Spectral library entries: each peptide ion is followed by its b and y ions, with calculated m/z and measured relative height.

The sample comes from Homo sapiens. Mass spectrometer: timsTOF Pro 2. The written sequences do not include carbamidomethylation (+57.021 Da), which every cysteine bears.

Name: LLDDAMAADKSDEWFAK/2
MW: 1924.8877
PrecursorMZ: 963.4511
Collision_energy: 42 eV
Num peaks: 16
227.175 999 b2
365.218 604 y3
457.229 666 b4
528.266 542 b5
551.298 592 y4
680.340 259 y5
730.344 296 b7
795.367 432 y6
801.381 407 b8
916.408 148 b9
1010.494 136 y8
1125.521 136 y9
1196.558 284 y10
1246.562 123 b12
1267.595 271 y11
1375.605 148 b13

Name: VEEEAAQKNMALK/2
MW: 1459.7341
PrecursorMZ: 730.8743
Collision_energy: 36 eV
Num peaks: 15
229.118 337 b2
260.197 736 y2
358.161 568 b3
462.274 116 y4
487.203 831 b4
558.241 231 b5
629.278 116 b6
704.412 558 y6
832.471 999 y7
903.508 273 y8
974.545 284 y9
1103.588 410 y10
1130.515 105 b10
1201.552 579 b11
1232.630 400 y11

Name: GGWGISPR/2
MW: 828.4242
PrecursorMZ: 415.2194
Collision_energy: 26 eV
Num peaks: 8
175.119 30 y1
272.172 285 y2
301.130 79 b3
358.151 55 b4
359.204 378 y3
472.288 268 y4
529.309 999 y5
715.389 137 y6

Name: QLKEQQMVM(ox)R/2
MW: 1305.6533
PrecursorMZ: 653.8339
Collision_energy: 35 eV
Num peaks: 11
322.154 375 y2
370.245 671 b3
421.223 343 y3
499.287 172 b4
552.263 156 y4
680.322 999 y5
808.380 328 y6
886.445 343 b7
937.423 640 y7
1065.518 765 y8
1178.602 328 y9

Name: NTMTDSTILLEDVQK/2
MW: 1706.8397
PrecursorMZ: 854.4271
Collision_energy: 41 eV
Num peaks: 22
216.098 582 b2
275.171 71 y2
347.138 300 b3
374.240 71 y3
448.186 235 b4
489.267 153 y4
563.213 59 b5
618.309 999 y5
650.245 247 b6
731.393 382 y6
751.293 123 b7
844.477 564 y7
864.377 59 b8
957.562 359 y8
977.461 153 b9
1058.609 317 y9
1090.545 270 b10
1145.641 681 y10
1260.668 482 y11
1334.614 59 b12
1361.716 276 y12
1492.756 212 y13

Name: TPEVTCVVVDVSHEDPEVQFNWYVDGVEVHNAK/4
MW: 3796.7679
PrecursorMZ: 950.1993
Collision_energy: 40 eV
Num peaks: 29
328.150 581 b3
427.219 999 b4
427.230 340 y8++
484.743 227 y9++
528.266 298 b5
534.278 170 y10++
568.320 283 y5
615.809 276 y11++
697.363 142 y6
708.849 751 y12++
787.365 376 b7
853.453 71 y8
886.434 78 b8
947.430 390 b17++
952.968 262 y16++
968.480 71 y9
985.502 156 b9
996.965 78 b18++
1060.994 71 b19++
1066.016 71 y18++
1067.548 198 y10
1191.550 227 b21++
1199.598 326 b11
1230.611 269 y11
1284.589 163 b22++
1366.121 78 b23++
1530.734 71 y13
1552.731 71 b14
1677.802 71 y14

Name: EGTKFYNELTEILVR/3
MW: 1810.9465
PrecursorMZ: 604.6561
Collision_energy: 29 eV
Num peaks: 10
500.355 902 y4
541.761 555 b9++
563.282 180 b5
629.398 291 y5
726.346 139 b6
730.446 999 y6
840.389 180 b7
843.530 166 y7
969.431 166 b8
1312.606 680 b11

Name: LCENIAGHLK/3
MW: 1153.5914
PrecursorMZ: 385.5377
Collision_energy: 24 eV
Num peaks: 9
274.122 318 b2
397.256 203 y3
403.165 451 b3
454.277 999 y4
517.208 248 b4
525.314 292 y5
630.292 195 b5
638.398 398 y6
752.441 389 y7

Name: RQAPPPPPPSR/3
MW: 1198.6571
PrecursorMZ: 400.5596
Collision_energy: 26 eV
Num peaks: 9
262.151 406 y2
285.167 130 b2
359.204 226 y3
374.211 243 y7++
453.257 999 b4
522.285 56 y10++
650.362 954 y6
744.415 169 b7
747.415 130 y7

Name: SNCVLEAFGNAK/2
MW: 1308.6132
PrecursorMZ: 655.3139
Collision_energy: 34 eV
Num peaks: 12
218.150 180 y2
332.193 476 y3
362.113 749 b3
389.214 999 y4
461.181 242 b4
536.283 710 y5
607.320 593 y6
703.308 289 b6
736.362 375 y7
849.446 780 y8
948.515 468 y9
1108.546 429 y10